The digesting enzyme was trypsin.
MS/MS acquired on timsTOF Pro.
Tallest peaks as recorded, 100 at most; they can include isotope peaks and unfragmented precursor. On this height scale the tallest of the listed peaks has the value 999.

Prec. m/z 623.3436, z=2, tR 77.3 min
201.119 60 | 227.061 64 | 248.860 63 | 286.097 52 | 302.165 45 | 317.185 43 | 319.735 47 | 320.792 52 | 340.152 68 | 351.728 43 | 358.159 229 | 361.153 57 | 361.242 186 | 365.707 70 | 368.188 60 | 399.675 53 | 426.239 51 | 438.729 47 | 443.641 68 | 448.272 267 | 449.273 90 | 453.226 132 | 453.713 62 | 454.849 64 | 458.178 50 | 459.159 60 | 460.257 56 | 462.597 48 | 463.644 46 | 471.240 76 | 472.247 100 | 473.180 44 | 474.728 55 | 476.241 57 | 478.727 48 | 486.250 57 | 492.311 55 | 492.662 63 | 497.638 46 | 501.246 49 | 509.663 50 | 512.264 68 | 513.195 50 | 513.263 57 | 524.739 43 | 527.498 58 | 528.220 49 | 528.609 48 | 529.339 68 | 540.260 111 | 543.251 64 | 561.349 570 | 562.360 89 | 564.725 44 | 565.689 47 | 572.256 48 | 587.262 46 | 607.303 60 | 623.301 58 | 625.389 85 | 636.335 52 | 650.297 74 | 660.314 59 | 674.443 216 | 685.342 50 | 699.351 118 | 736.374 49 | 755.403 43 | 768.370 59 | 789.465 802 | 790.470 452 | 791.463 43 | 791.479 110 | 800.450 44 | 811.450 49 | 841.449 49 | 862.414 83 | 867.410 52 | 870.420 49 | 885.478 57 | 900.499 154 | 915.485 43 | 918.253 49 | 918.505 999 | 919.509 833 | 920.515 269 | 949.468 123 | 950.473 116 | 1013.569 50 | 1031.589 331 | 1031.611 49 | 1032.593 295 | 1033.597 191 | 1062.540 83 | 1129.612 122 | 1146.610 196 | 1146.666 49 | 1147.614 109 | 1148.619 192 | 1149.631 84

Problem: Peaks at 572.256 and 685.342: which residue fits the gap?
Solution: The separation is 113.086, consistent with leucine or isoleucine (L/I) at residue mass 113.084.

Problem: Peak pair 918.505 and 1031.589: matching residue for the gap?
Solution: Measured gap 113.084 versus residue mass 113.084: a match to leucine or isoleucine (L/I).

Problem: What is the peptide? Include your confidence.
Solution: VDIEDLLSTLK (prob. 0.99)

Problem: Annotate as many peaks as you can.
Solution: 358.159 is internal DIE | 361.242 is y3 | 448.272 is y4 | 449.273 is y4 M+1 | 471.240 is internal IEDL | 561.349 is y5 | 572.256 is b5 | 674.443 is y6 | 685.342 is b6 | 789.465 is y7 | 790.470 is y7 M+1 | 791.479 is y7 M+2 | 900.499 is y8-H2O | 918.505 is y8 | 919.509 is y8 M+1 | 920.515 is y8 M+2 | 1013.569 is y9-H2O | 1031.589 is y9 | 1032.593 is y9 M+1 | 1033.597 is y9 M+2 | 1146.610 is y10 | 1147.614 is y10 M+1

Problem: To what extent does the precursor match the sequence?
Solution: Theoretical m/z 623.3505; mass error -11.0 ppm.

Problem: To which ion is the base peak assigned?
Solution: m/z: 918.505 | Ion: y8 | Description: the last 8 residues (EDLLSTLK), charge 1+

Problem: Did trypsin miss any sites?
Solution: Missed sites: 0.